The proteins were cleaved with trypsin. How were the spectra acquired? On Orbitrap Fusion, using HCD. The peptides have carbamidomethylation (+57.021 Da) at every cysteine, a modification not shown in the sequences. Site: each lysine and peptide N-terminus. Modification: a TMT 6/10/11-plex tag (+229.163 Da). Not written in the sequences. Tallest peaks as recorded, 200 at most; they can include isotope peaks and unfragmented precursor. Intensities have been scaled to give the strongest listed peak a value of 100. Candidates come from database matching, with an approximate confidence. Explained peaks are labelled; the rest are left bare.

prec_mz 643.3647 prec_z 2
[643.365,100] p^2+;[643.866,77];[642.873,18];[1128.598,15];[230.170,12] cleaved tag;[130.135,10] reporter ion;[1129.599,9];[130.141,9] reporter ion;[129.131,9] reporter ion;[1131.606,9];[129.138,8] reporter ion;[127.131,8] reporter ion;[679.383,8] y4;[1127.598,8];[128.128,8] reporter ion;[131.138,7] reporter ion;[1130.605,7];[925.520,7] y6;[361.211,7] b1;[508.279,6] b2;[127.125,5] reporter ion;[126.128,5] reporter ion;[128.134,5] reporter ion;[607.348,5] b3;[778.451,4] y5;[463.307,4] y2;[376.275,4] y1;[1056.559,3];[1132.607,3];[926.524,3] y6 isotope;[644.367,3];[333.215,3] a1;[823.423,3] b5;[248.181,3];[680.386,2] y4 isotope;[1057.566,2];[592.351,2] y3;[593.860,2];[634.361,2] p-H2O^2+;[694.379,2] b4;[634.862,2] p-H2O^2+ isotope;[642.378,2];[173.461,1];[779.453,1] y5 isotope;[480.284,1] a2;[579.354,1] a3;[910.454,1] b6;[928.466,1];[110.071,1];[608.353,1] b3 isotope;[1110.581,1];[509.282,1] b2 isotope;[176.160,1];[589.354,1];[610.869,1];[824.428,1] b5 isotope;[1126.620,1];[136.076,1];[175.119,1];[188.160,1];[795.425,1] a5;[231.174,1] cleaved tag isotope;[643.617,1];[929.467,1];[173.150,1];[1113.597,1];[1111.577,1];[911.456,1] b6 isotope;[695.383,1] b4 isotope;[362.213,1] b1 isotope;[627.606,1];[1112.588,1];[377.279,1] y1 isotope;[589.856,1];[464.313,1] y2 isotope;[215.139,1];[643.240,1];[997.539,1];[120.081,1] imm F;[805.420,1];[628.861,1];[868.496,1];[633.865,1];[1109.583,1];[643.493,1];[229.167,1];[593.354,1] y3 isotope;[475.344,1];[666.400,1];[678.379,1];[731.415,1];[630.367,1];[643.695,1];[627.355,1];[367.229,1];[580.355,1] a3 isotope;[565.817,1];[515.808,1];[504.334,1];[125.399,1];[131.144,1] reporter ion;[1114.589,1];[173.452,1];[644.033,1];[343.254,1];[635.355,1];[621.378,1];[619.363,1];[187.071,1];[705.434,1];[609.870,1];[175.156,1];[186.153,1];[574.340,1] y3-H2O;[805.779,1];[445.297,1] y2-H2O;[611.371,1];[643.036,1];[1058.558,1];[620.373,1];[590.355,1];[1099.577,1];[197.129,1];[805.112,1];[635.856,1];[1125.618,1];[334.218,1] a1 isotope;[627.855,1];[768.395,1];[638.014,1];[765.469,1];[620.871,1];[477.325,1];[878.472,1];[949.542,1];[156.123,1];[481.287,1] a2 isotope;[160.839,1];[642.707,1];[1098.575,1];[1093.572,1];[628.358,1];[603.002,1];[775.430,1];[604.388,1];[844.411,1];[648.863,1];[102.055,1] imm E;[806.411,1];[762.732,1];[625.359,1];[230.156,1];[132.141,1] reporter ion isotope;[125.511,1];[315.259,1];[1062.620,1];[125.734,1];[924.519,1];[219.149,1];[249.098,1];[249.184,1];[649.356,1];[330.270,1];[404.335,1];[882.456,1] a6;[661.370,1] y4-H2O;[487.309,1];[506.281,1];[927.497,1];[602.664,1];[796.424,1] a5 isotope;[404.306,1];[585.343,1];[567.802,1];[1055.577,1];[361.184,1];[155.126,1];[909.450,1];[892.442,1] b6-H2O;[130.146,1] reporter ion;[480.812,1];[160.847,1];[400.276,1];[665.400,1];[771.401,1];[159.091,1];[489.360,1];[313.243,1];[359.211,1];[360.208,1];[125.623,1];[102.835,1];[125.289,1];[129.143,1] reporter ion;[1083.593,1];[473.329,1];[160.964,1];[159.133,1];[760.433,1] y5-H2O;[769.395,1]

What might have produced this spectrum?
MFVSESK, confident, 99%

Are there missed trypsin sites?
None present.

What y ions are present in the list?
y1, y2, y3, y4, y5 and y6.

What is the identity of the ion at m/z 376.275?
m/z 376.275 corresponds to y1, i.e. the last residue (K), charge 1+.